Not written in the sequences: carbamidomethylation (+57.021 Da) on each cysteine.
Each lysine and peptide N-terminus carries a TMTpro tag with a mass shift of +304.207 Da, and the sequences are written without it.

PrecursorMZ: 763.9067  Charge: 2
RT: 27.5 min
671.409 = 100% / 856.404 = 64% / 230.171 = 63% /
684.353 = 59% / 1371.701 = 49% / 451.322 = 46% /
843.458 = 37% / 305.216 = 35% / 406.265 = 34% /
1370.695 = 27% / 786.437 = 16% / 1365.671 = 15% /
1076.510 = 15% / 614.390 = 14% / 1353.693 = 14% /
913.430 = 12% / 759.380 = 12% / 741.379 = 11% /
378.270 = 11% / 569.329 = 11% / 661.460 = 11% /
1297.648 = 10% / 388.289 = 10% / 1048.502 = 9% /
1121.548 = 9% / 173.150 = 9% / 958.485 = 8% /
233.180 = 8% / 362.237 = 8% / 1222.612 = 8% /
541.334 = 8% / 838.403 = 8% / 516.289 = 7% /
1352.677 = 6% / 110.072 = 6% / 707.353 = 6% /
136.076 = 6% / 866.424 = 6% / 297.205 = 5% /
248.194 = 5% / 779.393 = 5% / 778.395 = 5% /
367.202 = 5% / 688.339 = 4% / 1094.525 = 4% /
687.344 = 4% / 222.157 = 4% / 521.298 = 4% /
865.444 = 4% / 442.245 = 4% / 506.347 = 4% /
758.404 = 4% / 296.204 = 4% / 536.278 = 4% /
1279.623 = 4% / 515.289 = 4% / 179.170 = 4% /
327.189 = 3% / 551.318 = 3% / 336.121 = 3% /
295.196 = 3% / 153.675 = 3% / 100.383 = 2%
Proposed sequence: TYDGDGYK
Posterior probability: 99%
Modified residues: only the fixed ones
Monoisotopic mass: 1525.7910 Da
Precursor error: +5.2 ppm
Intensity explained: 55%
Cleavages seen: 7 of 7
Protein: Diphosphoinositol polyphosphate phosphohydrolase 1 (Nudt3, Q9JI46)
Position in protein: 11-18
Residues whose order the peaks leave open: none
Peak annotations: 451.322 (y1); 614.390 (y2); 671.409 (y3); 786.437 (y4); 843.458 (y5); 958.485 (y6); 1121.548 (y7); 406.265 (b1); 569.329 (b2); 684.353 (b3); 741.379 (b4); 856.404 (b5); 913.430 (b6); 551.318 (b2-H2O); 378.270 (a1); 541.334 (a2); 336.121 (internal-YDG); 136.076 (imm(Y)); 305.216 (cleaved tag)

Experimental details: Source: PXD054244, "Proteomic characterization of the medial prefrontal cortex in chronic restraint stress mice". Sample organism: Mus musculus. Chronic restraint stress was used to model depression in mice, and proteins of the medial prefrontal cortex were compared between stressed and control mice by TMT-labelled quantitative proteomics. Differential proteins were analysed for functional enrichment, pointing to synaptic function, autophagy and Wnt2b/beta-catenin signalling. Conditions of this sample: material: medial prefrontal cortex. Digest: trypsin. The peptides were measured on Orbitrap Fusion Lumos.